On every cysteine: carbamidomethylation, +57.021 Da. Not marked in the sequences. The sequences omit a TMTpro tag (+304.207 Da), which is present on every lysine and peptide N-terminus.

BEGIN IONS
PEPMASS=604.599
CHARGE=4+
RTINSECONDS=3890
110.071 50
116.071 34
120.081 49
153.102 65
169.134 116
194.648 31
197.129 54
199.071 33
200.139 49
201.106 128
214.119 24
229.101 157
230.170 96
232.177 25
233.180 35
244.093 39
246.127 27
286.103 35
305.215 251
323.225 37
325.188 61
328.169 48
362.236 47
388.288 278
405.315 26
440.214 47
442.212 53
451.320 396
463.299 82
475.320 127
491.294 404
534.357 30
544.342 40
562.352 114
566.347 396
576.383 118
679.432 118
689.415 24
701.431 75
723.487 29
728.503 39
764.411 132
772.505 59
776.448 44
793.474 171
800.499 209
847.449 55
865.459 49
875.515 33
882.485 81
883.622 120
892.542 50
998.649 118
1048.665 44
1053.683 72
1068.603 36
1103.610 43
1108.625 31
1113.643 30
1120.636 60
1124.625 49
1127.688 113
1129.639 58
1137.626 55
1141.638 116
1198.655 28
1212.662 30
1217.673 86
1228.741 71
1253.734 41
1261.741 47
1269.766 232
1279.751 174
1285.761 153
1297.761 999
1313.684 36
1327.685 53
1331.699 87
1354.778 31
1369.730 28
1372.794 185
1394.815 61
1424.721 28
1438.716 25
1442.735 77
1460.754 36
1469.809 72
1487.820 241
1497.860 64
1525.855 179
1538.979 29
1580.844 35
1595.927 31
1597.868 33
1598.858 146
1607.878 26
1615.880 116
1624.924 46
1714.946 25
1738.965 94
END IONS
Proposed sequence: WLPVQDSGTEDKK
Certainty: almost certain
Theoretical neutral mass: 2414.3627 Da
Matched intensity: 33%
Bonds covered: 11 of 12
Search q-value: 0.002
Organism: Rattus norvegicus
Order not shown by the fragments: L2-P3
Assigned peaks: intact tag = 305.215, int(PVQ) = 325.188, int(PVQD) = 440.214, y1 = 451.320, a1 = 463.299, b1 = 491.294, a2 = 576.383, b3 = 701.431, a4 = 772.505, b4 = 800.499, y2 = 883.622, y3 = 998.649, y4 = 1127.688, y5 = 1228.741, y6 = 1285.761, y7-H2O = 1354.778, y7 = 1372.794, y8-H2O = 1469.809, y8 = 1487.820, y9-H2O = 1597.868, y9-NH3 = 1598.858, y9 = 1615.880, y10 = 1714.946

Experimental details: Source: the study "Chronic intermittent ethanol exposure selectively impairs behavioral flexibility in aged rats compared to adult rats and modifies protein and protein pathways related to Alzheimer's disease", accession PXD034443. Derived from Rattus norvegicus. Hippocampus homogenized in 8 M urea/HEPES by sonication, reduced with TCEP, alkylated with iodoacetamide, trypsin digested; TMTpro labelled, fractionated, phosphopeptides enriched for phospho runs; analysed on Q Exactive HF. Experimental condition: material: hippocampus; time: young adult (8 weeks old at start); tmt mix: ethanol gavage and water gavage rats; fraction: 10. Cleavage enzyme: trypsin. What were the spectra measured on? Q Exactive HF.